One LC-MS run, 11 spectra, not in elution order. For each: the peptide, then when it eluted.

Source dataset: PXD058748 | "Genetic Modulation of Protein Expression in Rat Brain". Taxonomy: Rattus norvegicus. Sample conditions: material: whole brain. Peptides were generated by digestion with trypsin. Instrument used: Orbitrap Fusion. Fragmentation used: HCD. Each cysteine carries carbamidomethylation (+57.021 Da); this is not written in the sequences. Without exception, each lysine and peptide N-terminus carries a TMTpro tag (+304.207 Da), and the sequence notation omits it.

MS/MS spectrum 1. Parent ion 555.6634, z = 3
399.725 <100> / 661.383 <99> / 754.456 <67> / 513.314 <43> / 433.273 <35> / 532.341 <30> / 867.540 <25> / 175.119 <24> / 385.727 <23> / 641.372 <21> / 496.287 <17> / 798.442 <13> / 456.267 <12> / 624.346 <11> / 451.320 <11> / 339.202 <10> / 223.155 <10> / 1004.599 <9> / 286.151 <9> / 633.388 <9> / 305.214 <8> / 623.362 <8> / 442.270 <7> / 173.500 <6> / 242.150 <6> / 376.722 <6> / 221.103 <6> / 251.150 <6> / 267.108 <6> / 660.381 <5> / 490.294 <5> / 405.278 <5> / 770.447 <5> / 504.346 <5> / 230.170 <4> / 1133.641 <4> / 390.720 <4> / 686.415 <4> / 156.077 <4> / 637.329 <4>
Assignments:
- y1, 175.119
- y4, 513.314
- y5, 641.372
- y6, 754.456
- y7, 867.540
- y8, 1004.599
- y9, 1133.641
- b1, 433.273
- b2, 532.341
- b3, 661.383
- b4, 798.442
- b4++, 399.725
- b5++, 456.267
- y2-NH3, 286.151
- y4-NH3, 496.287
- y5-NH3, 624.346
- b4-H2O++, 390.720
- a1, 405.278
- a2, 504.346
- a3, 633.388
- a4, 770.447
- internal HI-CO, 223.155
- internal IQ, 242.150
- internal HI, 251.150
- internal EH, 267.108
- internal IQP, 339.202
- intact tag, 305.214
Potential peptides:
  QVEHIIQPLQR - 99%
Eluted at 45.5 min

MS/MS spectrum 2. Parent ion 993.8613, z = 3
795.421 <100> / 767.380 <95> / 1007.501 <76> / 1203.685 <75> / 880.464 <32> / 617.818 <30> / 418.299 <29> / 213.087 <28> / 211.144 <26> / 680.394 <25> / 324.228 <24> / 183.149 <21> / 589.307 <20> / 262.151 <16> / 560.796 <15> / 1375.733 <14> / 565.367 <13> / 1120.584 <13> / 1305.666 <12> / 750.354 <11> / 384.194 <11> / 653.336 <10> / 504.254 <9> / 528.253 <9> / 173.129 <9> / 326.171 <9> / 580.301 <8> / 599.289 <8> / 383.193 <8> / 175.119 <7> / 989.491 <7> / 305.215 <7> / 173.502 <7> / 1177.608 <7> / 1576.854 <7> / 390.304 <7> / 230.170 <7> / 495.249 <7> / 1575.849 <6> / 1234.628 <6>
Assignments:
- y1, 175.119
- y2, 262.151
- y4, 528.253
- y5, 599.289
- y7, 767.380
- y7++, 384.194
- y8, 880.464
- y11, 1203.685
- y13, 1375.733
- y15, 1575.849
- b1, 418.299
- b2, 565.367
- b3, 680.394
- b4, 795.421
- b6, 1007.501
- b7, 1120.584
- b8, 1177.608
- b9, 1234.628
- b10, 1305.666
- y7-NH3, 750.354
- b6-H2O, 989.491
- a1, 390.304
- internal PL-CO, 183.149
- internal PL, 211.144
- internal DP, 213.087
- internal PLL, 324.228
- internal PDL, 326.171
- internal PDLG, 383.193
- intact tag, 305.215
- y15 iso1, 1576.854
Potential peptides:
  LFDDPDLGGAVSLGDPLLLPAAHESR - 99%
Eluted at 96.0 min

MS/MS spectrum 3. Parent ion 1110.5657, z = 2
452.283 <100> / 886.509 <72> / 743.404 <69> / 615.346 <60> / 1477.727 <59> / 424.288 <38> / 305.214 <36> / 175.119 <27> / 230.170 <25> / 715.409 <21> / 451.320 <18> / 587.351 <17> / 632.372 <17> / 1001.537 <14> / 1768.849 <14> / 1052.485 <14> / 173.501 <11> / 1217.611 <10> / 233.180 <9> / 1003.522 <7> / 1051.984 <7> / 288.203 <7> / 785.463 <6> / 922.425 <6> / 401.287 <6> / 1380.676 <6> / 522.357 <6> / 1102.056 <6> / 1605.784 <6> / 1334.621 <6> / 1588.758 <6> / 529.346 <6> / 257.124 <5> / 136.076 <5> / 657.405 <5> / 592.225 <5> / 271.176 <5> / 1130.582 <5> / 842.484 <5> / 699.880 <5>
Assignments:
- y1, 175.119
- y2, 288.203
- y3, 401.287
- y4, 529.346
- y5, 657.405
- y6, 785.463
- y7, 886.509
- y8, 1001.537
- y9, 1130.582
- y10, 1217.611
- y11, 1380.676
- y12, 1477.727
- y13, 1605.784
- y14, 1768.849
- b1, 452.283
- b2, 615.346
- b3, 743.404
- b5, 1003.522
- b8, 1334.621
- y2-NH3, 271.176
- y13-NH3, 1588.758
- a1, 424.288
- a2, 587.351
- a3, 715.409
- parent-NH3++, 1102.056
- internal QQ, 257.124
- internal PYSED, 592.225
- immonium Y, 136.076
- intact tag, 305.214
Potential peptides:
  FYQPYSEDTQQQIIR - 99%
Eluted at 62.2 min

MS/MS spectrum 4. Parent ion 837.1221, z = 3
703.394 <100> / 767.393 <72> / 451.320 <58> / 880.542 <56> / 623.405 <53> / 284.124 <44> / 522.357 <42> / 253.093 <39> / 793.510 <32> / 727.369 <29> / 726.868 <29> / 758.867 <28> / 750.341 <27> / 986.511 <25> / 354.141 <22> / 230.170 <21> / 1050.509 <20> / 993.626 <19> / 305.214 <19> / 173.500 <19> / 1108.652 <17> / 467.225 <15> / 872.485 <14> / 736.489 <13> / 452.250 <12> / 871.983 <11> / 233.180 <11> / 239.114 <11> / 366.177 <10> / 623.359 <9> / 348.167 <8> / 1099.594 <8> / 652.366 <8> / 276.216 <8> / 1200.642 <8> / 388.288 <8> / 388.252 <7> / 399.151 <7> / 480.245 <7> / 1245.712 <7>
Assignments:
- y1, 451.320
- y2, 522.357
- y3, 623.405
- y4, 736.489
- y5, 793.510
- y6, 880.542
- y7, 993.626
- y8, 1108.652
- y9, 1245.712
- y9++, 623.359
- y14++, 871.983
- b1, 452.250
- b3, 652.366
- b4, 767.393
- b7, 1050.509
- b11++, 758.867
- y5-H2O++, 388.252
- b4-CH4SO, 703.394
- b7-CH4SO, 986.511
- b8-CH4SO, 1099.594
- b9-CH4SO, 1200.642
- internal TH, 239.114
- internal HD, 253.093
- internal DPA, 284.124
- internal THD, 354.141
- internal HDI, 366.177
- internal DPAD, 399.151
- internal DLTH, 467.225
- intact tag, 305.214
- y14++ iso1, 872.485
Potential peptides:
  M(ox)SLDPADLTHDISGLTAK - 99%
Eluted at 90.5 min

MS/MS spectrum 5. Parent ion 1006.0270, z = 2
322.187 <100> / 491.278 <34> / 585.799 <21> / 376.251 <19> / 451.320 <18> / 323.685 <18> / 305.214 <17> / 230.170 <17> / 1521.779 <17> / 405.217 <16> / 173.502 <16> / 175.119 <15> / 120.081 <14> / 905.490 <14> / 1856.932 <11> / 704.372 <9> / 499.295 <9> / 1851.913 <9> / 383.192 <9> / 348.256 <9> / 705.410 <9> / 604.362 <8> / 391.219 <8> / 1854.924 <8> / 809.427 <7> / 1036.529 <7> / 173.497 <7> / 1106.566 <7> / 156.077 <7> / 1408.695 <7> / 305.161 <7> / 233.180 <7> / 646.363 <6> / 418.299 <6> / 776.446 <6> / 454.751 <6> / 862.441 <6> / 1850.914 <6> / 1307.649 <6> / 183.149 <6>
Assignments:
- y1, 175.119
- y2, 322.187
- y6, 704.372
- y8, 862.441
- y10, 1106.566
- b1, 376.251
- b2, 491.278
- b3, 604.362
- b4, 705.410
- b5, 776.446
- b6, 905.490
- b7, 1036.529
- y2-NH3, 305.161
- a1, 348.256
- internal PLGD, 383.192
- immonium F, 120.081
- intact tag, 305.214
Potential peptides:
  ADLTAEMISAPLGDFR - 99%
Eluted at 93.6 min

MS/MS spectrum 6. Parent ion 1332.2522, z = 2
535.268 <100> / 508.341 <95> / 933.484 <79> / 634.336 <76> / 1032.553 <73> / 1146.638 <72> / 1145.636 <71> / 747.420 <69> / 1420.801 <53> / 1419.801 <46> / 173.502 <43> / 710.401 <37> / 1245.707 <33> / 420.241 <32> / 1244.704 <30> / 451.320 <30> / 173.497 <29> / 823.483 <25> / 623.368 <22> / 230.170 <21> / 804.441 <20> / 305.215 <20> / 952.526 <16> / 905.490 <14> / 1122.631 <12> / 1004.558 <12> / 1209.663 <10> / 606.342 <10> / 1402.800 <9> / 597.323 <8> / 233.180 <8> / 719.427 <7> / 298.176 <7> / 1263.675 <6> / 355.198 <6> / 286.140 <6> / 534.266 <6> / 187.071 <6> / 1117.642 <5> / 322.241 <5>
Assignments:
- y1, 451.320
- y2, 508.341
- y3, 623.368
- y4, 710.401
- y5, 823.483
- y6, 952.526
- y8, 1122.631
- y9, 1209.663
- y11, 1419.801
- b1, 420.241
- b2, 535.268
- b3, 634.336
- b4, 747.420
- b5, 804.441
- b6, 933.484
- b7, 1032.553
- b8, 1145.636
- b9, 1244.704
- a3, 606.342
- a4, 719.427
- a6, 905.490
- a7, 1004.558
- a8, 1117.642
- internal GE, 187.071
- internal GEV, 286.140
- internal PLS, 298.176
- internal PLSG, 355.198
- internal PLSGIE, 597.323
- intact tag, 305.215
- b8 iso1, 1146.638
- b9 iso1, 1245.707
- y11 iso1, 1420.801
Potential peptides:
  DDVIGEVLVPLSGIELSDGK - 99%
Eluted at 98.6 min

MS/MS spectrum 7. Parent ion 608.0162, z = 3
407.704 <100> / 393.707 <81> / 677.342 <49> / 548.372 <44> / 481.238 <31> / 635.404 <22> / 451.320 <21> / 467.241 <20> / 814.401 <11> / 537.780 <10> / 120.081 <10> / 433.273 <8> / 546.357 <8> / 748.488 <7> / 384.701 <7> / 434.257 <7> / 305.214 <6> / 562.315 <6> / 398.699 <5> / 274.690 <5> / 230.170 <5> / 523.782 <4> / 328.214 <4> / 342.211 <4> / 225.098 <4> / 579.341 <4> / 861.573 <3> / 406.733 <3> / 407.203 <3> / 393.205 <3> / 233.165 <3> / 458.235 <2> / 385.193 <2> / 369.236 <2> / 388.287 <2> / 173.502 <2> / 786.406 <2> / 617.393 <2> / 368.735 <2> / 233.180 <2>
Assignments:
- y1, 451.320
- y2, 548.372
- y2++, 274.690
- y3, 635.404
- y4, 748.488
- y5, 861.573
- b1, 434.257
- b2, 562.315
- b3, 677.342
- b4, 814.401
- b4++, 407.704
- b5++, 481.238
- b6++, 537.780
- y3-H2O, 617.393
- b4-H2O++, 398.699
- a4, 786.406
- immonium F, 120.081
- intact tag, 305.214
Potential peptides:
  EQDHFLISPK - 99%
Eluted at 51.9 min

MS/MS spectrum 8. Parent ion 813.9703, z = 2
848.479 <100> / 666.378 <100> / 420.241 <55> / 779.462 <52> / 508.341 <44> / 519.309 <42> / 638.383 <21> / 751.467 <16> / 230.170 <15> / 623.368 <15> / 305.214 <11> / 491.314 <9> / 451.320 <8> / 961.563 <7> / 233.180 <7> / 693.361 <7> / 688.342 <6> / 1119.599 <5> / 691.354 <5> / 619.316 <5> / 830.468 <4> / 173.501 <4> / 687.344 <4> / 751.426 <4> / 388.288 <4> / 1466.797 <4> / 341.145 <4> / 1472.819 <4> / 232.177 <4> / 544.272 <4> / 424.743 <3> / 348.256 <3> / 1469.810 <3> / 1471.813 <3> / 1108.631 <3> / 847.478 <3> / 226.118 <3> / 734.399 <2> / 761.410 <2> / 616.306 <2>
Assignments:
- y1, 451.320
- y2, 508.341
- y3, 623.368
- y4, 751.426
- y5, 848.479
- y5++, 424.743
- y6, 961.563
- y7, 1108.631
- b1, 420.241
- b2, 519.309
- b3, 666.378
- b4, 779.462
- b7, 1119.599
- y4-NH3, 734.399
- y5-H2O, 830.468
- a2, 491.314
- a3, 638.383
- a4, 751.467
- internal PQ, 226.118
- internal PQD, 341.145
- intact tag, 305.214
Potential peptides:
  DVFIPQDGK - 99%
Eluted at 56.8 min

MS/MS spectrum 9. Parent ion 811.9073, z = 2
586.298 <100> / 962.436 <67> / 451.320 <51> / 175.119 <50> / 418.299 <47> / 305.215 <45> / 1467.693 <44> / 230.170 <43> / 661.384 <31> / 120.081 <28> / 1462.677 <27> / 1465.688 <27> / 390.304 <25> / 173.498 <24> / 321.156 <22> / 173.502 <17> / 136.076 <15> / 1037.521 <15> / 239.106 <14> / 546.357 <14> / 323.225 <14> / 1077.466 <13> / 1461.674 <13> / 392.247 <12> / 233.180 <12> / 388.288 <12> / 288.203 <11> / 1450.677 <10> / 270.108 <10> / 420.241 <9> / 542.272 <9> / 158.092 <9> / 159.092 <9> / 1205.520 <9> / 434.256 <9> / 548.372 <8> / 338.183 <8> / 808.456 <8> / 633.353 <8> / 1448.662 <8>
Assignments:
- y1, 175.119
- y2, 338.183
- y4, 586.298
- y7, 962.436
- y8, 1077.466
- y9, 1205.520
- b1, 418.299
- b2, 546.357
- b3, 661.384
- b4, 808.456
- b6, 1037.521
- y1-NH3, 158.092
- y2-NH3, 321.156
- a1, 390.304
- immonium F, 120.081
- immonium Y, 136.076
- intact tag, 305.215
Potential peptides:
  IQDFNDTFYR - 99%
Eluted at 66.4 min

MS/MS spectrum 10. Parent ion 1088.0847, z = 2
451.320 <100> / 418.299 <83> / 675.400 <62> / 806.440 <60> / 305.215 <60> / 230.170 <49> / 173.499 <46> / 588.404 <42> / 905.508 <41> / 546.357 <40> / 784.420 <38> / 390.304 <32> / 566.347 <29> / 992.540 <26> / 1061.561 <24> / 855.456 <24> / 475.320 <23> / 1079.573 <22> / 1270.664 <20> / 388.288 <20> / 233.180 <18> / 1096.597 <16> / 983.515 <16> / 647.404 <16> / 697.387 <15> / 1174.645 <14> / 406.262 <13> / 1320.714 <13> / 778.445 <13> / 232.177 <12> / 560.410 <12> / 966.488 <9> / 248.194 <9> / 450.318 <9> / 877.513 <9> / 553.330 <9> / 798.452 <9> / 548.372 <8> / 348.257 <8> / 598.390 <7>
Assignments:
- y1, 451.320
- y2, 566.347
- y3, 697.387
- y4, 784.420
- y5, 855.456
- y6, 983.515
- y7, 1096.597
- y9, 1270.664
- b1, 418.299
- b2, 546.357
- b3, 675.400
- b4, 806.440
- b5, 905.508
- b6, 992.540
- b7, 1079.573
- b9, 1320.714
- y6-NH3, 966.488
- b7-H2O, 1061.561
- b8-H2O, 1174.645
- a1, 390.304
- a3, 647.404
- a4, 778.445
- a5, 877.513
- intact tag, 305.215
Potential peptides:
  LQEMVSSIQASMDK - 99%
Eluted at 95.2 min

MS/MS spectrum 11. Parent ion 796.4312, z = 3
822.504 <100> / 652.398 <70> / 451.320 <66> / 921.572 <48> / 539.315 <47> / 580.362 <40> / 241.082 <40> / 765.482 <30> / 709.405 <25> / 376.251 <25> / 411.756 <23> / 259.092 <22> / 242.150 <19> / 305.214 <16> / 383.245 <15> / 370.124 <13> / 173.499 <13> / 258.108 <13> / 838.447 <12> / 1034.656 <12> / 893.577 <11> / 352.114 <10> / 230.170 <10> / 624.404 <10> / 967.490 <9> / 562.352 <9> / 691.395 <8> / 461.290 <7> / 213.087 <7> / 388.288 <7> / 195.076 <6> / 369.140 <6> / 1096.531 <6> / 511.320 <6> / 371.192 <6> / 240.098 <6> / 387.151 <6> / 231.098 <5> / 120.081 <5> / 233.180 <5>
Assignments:
- y1, 451.320
- y2, 580.362
- y3, 709.405
- y4, 838.447
- y5, 967.490
- y6, 1096.531
- b1, 376.251
- b2, 539.315
- b3, 652.398
- b4, 765.482
- b5, 822.504
- b6, 921.572
- b7, 1034.656
- y2-H2O, 562.352
- y3-H2O, 691.395
- a2, 511.320
- a3, 624.404
- a6, 893.577
- internal EE-CO, 231.098
- internal QE-H2O, 240.098
- internal EE-H2O, 241.082
- internal LQ, 242.150
- internal QE, 258.108
- internal EE, 259.092
- internal QEE-H2O, 369.140
- internal LQE, 371.192
- internal QEE, 387.151
- intact tag, 305.214
Potential peptides:
  AYILGVLQEEEEEEK - 99%
Eluted at 94.0 min